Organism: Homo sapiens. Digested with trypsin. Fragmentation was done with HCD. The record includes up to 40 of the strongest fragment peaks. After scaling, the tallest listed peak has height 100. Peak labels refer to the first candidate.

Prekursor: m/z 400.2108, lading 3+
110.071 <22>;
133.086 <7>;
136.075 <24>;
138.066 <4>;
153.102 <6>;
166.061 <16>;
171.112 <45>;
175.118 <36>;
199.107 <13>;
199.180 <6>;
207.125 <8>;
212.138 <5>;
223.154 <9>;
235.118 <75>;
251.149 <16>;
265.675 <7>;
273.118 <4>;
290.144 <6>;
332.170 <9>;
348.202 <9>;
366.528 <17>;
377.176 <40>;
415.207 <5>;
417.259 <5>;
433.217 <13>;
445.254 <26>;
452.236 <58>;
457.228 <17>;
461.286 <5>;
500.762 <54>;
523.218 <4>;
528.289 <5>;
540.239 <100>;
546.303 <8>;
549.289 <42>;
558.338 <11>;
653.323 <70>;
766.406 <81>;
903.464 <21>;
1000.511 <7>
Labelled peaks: 175.118 is y1 +R, 290.144 is y2 +D, 377.176 is y3 +S, 540.239 is y4 +Y, 653.323 is y5 +L, 766.406 is y6 +L, 903.464 is y7 +H, 452.236 is y7++, 1000.511 is y8 +P, 500.762 is y8++, 549.289 is y9++ +P, 366.528 is y9+++, 199.107 is b2 +TP, 433.217 is b4 +PH, 546.303 is b5 +L, 273.118 is y2-NH3, 523.218 is y4-NH3, 415.207 is b4-H2O, 528.289 is b5-H2O, 171.112 is a2, 207.125 is int PH-CO, 223.154 is int HL-CO, 235.118 is int PH, 251.149 is int HL, 332.170 is int PPH, 348.202 is int PHL, 445.254 is int PPHL, 461.286 is int PHLL, 558.338 is int PPHLL, 110.071 is imm(H), 136.075 is imm(Y)
Suggested sequence: TPPHLLYSDR
Confidence in the match: 0.99
PTMs: none | Molecular formula: C54H83N15O16 | Monoisotopic mass: 1197.6142 Da | Precursor error: -3.0 ppm | From protein: Putative RNA-binding protein 15B (RBM15B, Q8NDT2) | Protein positions: 532-541 | Taxon: Homo sapiens